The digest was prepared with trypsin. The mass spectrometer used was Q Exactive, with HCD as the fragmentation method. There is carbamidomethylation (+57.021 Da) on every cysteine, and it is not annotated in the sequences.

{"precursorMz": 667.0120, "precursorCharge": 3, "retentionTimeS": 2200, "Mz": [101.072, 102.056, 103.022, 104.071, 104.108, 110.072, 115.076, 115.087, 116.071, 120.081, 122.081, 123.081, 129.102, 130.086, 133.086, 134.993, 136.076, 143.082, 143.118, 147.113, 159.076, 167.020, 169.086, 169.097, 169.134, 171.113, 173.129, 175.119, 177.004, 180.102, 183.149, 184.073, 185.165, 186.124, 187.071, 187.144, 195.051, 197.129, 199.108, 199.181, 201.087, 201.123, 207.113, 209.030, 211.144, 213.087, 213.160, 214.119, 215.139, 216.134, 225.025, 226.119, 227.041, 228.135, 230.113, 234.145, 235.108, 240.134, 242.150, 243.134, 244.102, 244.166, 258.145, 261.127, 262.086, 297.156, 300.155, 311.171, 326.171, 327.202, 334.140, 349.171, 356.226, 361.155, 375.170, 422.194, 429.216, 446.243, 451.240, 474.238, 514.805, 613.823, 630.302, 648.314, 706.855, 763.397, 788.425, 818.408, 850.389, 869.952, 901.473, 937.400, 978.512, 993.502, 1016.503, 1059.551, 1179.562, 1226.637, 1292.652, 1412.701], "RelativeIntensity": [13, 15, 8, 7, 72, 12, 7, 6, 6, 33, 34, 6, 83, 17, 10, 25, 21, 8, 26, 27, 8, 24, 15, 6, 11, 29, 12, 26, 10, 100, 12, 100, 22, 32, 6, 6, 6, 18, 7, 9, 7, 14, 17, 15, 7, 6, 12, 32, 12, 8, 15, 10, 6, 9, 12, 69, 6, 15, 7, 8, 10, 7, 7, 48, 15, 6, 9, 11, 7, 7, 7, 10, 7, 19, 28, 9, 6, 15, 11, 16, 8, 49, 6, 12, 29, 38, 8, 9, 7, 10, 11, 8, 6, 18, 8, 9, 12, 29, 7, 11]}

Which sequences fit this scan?
IM(ox)NVIGEPIDERGPIDSK (near certain)

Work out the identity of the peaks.
102.06 → imm E
129.10 → y1-H2O
130.09 → y1-NH3
147.11 → y1
197.13 → b2-CH4SO
216.13 → y2-H2O
234.15 → y2
261.13 → b2
300.16 → y6-NH3++
311.17 → b3-CH4SO
326.17 → int. PID
327.20 → int. NVI
349.17 → y3
361.16 → int. M(ox)NV
375.17 → b3
446.24 → a4
451.24 → y8++
474.24 → b4
613.82 → y11++
706.86 → y13++
763.40 → y14++
869.95 → y16++
901.47 → y8
1016.50 → y9
1226.64 → y11
1412.70 → y13

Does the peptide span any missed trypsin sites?
1; cleavage was missed after R12.

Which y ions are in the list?
y1, y2, y3, y8, y9, y11, y13, y14 and y16.